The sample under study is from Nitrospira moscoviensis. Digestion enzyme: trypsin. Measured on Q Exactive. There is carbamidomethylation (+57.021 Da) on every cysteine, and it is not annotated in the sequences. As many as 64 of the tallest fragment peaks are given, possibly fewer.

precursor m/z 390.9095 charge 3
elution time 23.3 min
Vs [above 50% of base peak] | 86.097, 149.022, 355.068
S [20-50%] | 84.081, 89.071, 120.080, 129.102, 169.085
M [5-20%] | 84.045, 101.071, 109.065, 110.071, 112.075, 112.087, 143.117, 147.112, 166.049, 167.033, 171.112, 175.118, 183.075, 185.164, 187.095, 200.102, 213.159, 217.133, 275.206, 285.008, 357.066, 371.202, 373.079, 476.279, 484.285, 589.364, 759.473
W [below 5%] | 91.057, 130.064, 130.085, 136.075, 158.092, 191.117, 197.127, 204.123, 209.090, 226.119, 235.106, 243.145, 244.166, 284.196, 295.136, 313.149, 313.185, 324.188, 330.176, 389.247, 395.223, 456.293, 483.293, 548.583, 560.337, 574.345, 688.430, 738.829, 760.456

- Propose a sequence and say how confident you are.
  AQIVAVISNKK (99%)

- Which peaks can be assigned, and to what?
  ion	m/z
y1	147.112
y2	275.206
y3	389.247
y4	476.279
y5	589.364
y6	688.430
y7	759.473
b2	200.102
b3	313.185
b5	483.293
y1-H2O	129.102
y1-NH3	130.085
b2-NH3	183.075
b4-NH3	395.223
int IVA	284.196
int SNK	330.176
immonium Q-NH3	84.045
immonium K-NH3	84.081
immonium L/I	86.097
immonium Q	101.071

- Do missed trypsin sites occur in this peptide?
  1, located after K10.

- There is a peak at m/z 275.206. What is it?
  At m/z 275.206: y2, corresponding to the last 2 residues (KK), charge 1+.

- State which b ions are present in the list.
  b2, b3 and b5.

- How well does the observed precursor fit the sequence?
  theoretical_mz=390.9117; error=-5.6 ppm.